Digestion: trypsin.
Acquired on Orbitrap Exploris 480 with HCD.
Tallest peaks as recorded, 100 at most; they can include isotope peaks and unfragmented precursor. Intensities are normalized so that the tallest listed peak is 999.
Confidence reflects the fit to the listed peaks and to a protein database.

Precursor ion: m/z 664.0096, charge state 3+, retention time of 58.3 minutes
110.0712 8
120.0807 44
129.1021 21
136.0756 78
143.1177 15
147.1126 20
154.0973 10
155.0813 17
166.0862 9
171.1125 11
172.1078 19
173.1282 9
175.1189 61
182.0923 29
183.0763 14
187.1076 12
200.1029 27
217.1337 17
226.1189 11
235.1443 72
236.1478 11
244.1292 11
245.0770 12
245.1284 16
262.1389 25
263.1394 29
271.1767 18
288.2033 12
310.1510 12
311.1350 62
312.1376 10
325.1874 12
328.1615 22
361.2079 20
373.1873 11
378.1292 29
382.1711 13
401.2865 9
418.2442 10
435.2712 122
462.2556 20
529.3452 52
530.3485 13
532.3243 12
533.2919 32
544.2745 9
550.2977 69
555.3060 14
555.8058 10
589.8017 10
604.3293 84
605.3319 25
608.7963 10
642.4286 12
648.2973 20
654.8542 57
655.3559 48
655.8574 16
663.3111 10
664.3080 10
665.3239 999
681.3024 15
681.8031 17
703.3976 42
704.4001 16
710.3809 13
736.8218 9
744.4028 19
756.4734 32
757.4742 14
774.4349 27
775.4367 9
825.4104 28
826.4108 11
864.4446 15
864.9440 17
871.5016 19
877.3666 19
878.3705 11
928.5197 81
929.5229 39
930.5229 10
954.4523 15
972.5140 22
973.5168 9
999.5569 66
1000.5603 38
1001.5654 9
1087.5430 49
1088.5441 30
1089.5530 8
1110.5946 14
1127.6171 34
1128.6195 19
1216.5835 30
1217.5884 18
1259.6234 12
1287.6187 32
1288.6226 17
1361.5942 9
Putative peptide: YVIRPDLDDEAVAATVDK
How sure: near certain
Elemental formula: C87H140N22O31
Intensity explained: 26%
Bonds covered: 13 of 17
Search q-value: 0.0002
Order not shown by the fragments: Y1-V2, I3-R4, P5-D6, L7-D8
Peaks accounted for: y1-18 129.1021, Y immonium 136.0756, y1 147.1126, a2 235.1443, a2 isotope 236.1478, y2-18 244.1292, b2-18 245.1284, y2 262.1389, b2 263.1394, y3 361.2079, y4 462.2556, b4 532.3243, y5 533.2919, b9^2+ 544.2745, y6 604.3293, y6 isotope 605.3319, b10^2+ 608.7963, y7 703.3976, y7 isotope 704.4001, b6 744.4028, y8 774.4349, y8 isotope 775.4367, y16^2+ 864.4446, b16^2+ 864.9440, b8 972.5140, b8 isotope 973.5168, b9 1087.5430, b9 isotope 1088.5441, b9 2nd isotope 1089.5530, b10 1216.5835, b10 isotope 1217.5884, a11 1259.6234, b11 1287.6187, b11 isotope 1288.6226